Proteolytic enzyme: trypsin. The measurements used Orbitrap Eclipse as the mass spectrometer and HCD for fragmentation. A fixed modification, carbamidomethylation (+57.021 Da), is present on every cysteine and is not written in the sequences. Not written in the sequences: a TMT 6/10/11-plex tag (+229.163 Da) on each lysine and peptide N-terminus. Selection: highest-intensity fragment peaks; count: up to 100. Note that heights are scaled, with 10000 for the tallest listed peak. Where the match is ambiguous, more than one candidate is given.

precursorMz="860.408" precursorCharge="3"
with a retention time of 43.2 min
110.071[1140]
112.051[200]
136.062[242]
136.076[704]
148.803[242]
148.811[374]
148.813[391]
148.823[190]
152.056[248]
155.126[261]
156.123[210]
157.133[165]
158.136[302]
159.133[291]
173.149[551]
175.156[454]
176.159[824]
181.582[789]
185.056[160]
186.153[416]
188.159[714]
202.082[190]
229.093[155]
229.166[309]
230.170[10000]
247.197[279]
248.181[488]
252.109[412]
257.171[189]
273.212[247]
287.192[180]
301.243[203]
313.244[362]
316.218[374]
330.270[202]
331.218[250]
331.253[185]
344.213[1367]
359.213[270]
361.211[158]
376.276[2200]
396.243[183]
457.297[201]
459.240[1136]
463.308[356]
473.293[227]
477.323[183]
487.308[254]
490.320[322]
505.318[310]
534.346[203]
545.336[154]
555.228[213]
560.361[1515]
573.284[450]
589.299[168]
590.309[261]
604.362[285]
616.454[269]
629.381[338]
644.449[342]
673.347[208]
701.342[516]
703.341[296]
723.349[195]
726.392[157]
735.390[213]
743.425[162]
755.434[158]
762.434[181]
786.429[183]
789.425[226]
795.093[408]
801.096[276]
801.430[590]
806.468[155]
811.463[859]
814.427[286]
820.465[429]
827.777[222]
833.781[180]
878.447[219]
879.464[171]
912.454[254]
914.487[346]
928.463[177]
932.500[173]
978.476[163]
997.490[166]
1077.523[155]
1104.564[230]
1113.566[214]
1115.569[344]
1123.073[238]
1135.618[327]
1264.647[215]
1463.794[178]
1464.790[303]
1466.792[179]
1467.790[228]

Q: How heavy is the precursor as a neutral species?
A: From (m/z − 1.00728) × 3 we get 2578.202 Da.

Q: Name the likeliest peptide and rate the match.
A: NDNQLNS[+79.9663]KDGNNS[+79.9663]PSK, 99%

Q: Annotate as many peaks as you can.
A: intact tag at 230.170, a1 at 316.218, b1 at 344.213, y1 at 376.276, b2 at 459.240, y2 at 463.308, y3 at 560.361, b3 at 573.284, y4-H3PO4 at 629.381, a4 at 673.347, b4 at 701.342, b9-H3PO4^2+ at 735.390, y5-H3PO4 at 743.425, a5 at 786.429, b5 at 814.427, y7-H3PO4 at 914.487, b6 at 928.463, b7-H3PO4 at 997.490

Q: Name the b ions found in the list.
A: b1, b2, b3, b4, b5 and b6.

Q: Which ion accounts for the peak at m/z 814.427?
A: The ion observed at m/z 814.427 is b5. It represents the first 5 residues (NDNQL), charge 1+.

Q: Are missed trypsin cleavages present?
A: 1 (after K8).